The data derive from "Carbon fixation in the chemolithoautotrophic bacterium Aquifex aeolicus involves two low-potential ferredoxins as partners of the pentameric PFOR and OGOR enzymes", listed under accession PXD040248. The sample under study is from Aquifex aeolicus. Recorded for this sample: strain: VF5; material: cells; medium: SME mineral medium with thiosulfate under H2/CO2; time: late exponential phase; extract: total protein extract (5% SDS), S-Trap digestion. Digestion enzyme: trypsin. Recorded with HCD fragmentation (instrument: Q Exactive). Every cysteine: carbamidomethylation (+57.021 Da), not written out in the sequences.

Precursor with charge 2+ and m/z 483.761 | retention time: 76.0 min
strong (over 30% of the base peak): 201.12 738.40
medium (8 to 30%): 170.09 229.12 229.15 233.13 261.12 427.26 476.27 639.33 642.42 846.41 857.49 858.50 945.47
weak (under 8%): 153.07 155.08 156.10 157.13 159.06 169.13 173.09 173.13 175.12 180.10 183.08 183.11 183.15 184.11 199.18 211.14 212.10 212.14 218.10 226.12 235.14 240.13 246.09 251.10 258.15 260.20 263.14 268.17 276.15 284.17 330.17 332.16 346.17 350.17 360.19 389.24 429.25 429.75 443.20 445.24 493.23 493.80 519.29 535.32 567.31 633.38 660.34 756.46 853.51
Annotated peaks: 276.15 -> y2 +EK | 389.24 -> y3 +L | 476.27 -> y4 +S | 639.33 -> y5 +Y | 738.40 -> y6 +V | 229.12 -> b2 +DI | 258.15 -> y2-H2O | 201.12 -> a2 | 235.14 -> VY-CO internal | 251.10 -> YS internal | 263.14 -> VY internal | 330.17 -> SLE internal | 332.16 -> VYS-H2O internal | 350.17 -> VYS internal | 493.23 -> YSLE internal
Ranking:
#1 DIVYSLEK, probability 99%
Formula: C44H71N9O15
Monoisotopic mass: 965.5070 Da
Cleavages seen: 5 of 7
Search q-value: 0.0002